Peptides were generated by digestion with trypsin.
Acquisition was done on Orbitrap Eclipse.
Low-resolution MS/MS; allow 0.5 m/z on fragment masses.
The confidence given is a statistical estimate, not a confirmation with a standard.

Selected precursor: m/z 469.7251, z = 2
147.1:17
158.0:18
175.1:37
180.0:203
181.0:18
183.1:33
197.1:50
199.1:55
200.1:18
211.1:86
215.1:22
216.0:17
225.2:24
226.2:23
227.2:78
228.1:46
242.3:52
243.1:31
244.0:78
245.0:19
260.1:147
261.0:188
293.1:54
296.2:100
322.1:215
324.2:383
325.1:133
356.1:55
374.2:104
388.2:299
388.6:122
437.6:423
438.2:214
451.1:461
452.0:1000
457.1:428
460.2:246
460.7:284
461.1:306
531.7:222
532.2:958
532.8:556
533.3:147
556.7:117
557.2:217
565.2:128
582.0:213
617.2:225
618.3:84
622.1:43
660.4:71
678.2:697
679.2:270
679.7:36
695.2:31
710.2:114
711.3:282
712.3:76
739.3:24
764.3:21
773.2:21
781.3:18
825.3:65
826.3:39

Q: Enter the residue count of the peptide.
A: 7 residues.

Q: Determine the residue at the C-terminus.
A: Arginine [R].

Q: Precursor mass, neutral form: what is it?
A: Take the m/z, subtract 1.00728, multiply what remains by 2, and you get 937.436 Da.

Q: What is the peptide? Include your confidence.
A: IM[Oxidation]LQDM[Oxidation]R, 0.99

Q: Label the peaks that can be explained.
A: 175.1: y1, 322.1: y2, 565.2: y4, 678.2: y5, 825.3: y6, 261.0: b2, 374.2: b3, 617.2: b5, 764.3: b6, 158.0: y1-NH3, 660.4: y5-H2O, 244.0: b2-NH3, 356.1: b3-H2O, 460.7: precursor-H2O^2, 618.3: b5 iso1, 679.2: y5 iso1, 826.3: y6 iso1

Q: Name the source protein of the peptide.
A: General transcription and DNA repair factor IIH subunit TFB2 (TFB2, Q02939), residues 248 to 254.

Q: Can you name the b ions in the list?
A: b2, b3, b5 and b6.